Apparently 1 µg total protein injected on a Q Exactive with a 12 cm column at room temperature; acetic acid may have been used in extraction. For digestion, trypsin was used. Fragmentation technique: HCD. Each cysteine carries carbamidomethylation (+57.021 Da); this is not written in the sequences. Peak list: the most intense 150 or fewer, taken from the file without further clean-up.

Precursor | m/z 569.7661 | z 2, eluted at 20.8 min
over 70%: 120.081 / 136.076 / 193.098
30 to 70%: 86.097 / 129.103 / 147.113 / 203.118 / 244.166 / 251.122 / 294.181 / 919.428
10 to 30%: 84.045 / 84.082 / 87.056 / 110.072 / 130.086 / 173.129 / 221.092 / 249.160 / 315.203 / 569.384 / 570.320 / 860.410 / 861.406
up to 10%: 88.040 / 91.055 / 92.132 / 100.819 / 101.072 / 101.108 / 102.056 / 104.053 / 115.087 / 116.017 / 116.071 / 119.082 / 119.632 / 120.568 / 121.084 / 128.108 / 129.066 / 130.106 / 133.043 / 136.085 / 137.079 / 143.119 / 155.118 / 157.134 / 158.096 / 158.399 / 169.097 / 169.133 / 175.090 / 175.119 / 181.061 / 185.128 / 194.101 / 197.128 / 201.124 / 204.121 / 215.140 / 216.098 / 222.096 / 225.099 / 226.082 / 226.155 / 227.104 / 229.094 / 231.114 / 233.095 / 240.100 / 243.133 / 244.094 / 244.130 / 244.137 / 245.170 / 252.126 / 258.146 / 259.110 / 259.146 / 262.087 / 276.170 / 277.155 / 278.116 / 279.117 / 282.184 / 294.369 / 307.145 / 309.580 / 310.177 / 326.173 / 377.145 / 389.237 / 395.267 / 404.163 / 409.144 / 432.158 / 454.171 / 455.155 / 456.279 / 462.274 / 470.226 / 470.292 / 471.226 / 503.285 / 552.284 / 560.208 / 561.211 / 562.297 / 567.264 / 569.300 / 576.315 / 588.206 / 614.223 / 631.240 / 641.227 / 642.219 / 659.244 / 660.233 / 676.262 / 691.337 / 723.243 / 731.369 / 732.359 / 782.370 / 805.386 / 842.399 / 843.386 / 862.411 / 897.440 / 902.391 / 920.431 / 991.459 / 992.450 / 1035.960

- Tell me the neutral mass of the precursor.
  The value is 1137.518 Da, the product of (m/z − 1.00728) and 2.

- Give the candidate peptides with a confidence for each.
  1. FMENNNLEK, near certain

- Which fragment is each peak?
  120.081: Imm-F; 86.097: Imm-L/I; 251.122: a2; 147.113: y1; 129.103: y1-H2O; 84.082: Imm-K-NH3; 860.410: y7; 130.086: y1-NH3; 84.045: Imm-E-H2O; 861.406: y7 M+1; 87.056: Imm-N; 104.053: Imm-M; 102.056: Imm-E; 991.459: y8; 862.411: y7 M+2; 842.399: y7-H2O; 258.146: y2-H2O; 731.369: y6; 252.126: a2 M+1; 121.084: Imm-F M+1; 843.386: y7-NH3; 279.117: b2; 503.285: y4; 389.237: y3; 101.108: Imm-K; 259.146: y2-H2O M+1; 130.106: y1-H2O M+1

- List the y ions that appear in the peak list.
  y1, y3, y4, y6, y7 and y8.